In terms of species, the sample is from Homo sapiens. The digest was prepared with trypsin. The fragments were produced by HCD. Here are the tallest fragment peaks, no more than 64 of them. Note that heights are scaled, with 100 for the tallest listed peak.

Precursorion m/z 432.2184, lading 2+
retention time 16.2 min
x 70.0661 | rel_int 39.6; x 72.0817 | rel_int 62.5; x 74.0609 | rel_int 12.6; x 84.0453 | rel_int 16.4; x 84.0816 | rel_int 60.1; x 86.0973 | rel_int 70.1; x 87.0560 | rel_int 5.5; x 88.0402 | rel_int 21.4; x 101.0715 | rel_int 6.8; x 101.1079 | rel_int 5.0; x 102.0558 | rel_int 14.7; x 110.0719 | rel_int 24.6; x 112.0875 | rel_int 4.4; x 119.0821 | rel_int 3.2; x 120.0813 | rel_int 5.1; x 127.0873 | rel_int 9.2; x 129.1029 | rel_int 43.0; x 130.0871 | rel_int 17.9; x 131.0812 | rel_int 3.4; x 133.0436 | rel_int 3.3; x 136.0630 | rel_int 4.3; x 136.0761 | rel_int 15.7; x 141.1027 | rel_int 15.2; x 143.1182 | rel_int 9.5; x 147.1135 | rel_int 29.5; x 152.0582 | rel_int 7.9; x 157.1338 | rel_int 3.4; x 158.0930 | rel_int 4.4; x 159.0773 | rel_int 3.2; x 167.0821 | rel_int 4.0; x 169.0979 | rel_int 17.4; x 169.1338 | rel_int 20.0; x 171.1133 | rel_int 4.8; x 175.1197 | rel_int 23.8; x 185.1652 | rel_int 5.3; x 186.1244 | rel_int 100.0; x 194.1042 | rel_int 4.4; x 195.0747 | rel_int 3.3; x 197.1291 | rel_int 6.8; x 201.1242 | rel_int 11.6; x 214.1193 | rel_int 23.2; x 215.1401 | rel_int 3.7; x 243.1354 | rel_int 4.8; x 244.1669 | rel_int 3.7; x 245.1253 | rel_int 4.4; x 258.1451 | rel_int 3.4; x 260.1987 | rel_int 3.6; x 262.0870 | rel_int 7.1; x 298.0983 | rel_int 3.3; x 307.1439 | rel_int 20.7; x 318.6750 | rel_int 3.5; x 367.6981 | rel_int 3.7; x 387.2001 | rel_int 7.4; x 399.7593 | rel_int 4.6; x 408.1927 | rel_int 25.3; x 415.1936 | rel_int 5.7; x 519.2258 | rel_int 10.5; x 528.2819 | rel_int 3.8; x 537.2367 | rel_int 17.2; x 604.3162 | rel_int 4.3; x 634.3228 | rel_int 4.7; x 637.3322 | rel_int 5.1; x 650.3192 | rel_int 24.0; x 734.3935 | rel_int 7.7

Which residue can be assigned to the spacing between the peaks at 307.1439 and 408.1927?
Gap 101.0488: threonine (T), residue mass 101.0477.

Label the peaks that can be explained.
{"a2": 186.1244, "immonium L/I": 86.0973, "immonium V": 72.0817, "immonium K-NH3": 84.0816, "y1-H2O": 129.1029, "y1": 147.1135, "y3": 408.1927, "y5": 650.3192, "b2": 214.1193, "y2": 307.1439, "y1-NH3": 130.0871, "y4": 537.2367, "immonium E-H2O": 84.0453, "immonium E": 102.0558, "immonium T": 74.0609, "y4-H2O": 519.2258, "TC[Carbamidomethyl] internal": 262.0870, "a1": 87.0560, "immonium K": 101.1079, "IE internal": 243.1354, "IE-CO internal": 215.1401, "immonium C(cam)": 133.0436}

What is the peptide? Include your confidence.
NVIETC[Carbamidomethyl]K, probability 99%

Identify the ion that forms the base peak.
The signal at m/z 186.1244 is annotated a2: the first 2 residues (NV), charge 1+, minus CO.

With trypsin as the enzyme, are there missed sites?
The peptide contains none.

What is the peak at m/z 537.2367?
The ion at m/z 537.2367 is y4, corresponding to the last 4 residues (ETCK), charge 1+.